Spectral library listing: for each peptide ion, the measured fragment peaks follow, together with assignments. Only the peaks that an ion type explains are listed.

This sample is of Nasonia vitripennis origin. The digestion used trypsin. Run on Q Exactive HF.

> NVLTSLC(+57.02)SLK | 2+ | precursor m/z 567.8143
• 84.081 [23] <Imm-K-17>
• 86.097 [100] <Imm-L/I>
• 87.056 [4] <a1>
• 129.102 [38] <y1-18>
• 130.086 [8] <y1-17>
• 147.112 [17] <y1>
• 186.123 [71] <a2>
• 214.118 [27] <b2>
• 327.202 [8] <b3>
• 347.227 [4] <y3>
• 507.261 [6] <y4>
• 707.378 [8] <y6>
• 808.420 [19] <y7>
• 921.505 [27] <y8>
Reliability: 99%

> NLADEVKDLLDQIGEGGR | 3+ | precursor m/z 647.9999
• 175.119 [11] <y1>
• 187.071 [6] <internal AD>
• 200.139 [95] <a2>
• 201.123 [6] <internal EV-28>
• 211.107 [6] <b2-17>
• 228.134 [33] <b2>
• 229.117 [6] <internal EV>
• 244.093 [7] <internal DQ>
• 245.076 [5] <internal DE>
• 289.161 [16] <y3>
• 299.170 [13] <b3>
• 316.114 [14] <internal ADE>
• 415.180 [5] <internal ADEV>
• 418.206 [8] <y4>
• 475.224 [100] <y5>
• 588.309 [31] <y6>
• 650.846 [10] <y12(2+)>
• 699.344 [12] <y7-17>
• 716.366 [21] <y7>
• 756.393 [5] <y14-17(2+)>
• 822.416 [9] <y15(2+)>
• 831.394 [31] <y8>
• 849.422 [5] <y16-17(2+)>
• 857.931 [27] <y16(2+)>
• 944.473 [15] <y9>
• 998.511 [11] <b9>
• 999.509 [13] <b9 M+1>
• 1057.559 [12] <y10>
• 1172.588 [21] <y11>
• 1226.618 [6] <b11>
• 1300.681 [9] <y12>
Reliability: 99%

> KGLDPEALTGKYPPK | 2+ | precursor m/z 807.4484
• 129.102 [40] <y1-18>
• 130.086 [3] <y1-17>
• 136.075 [9] <Imm-Y>
• 147.113 [11] <y1>
• 226.154 [6] <y2-18>
• 244.164 [16] <y2>
• 299.208 [8] <b3>
• 323.207 [12] <y3-18>
• 341.217 [100] <y3>
• 396.222 [7] <b4-18>
• 397.207 [4] <b4-17>
• 414.233 [72] <b4>
• 504.282 [12] <y4>
• 628.332 [3] <b12-18(2+)>
• 628.832 [3] <b12-17(2+)>
• 640.328 [3] <b6>
• 685.870 [13] <b13(2+)>
• 689.398 [3] <y6>
• 743.399 [12] <y14(2+)>
• 790.434 [9] <y7>
• 798.439 [9] <prec-18(2+)>
• 798.941 [12] <prec-17(2+)>
• 824.451 [3] <b8>
• 903.529 [3] <y8>
• 1110.609 [9] <b11>
• 1182.636 [3] <y11-18>
• 1200.660 [52] <y11>
• 1245.681 [3] <a12>
• 1255.669 [16] <b12-18>
• 1273.677 [32] <b12>
Reliability: 99%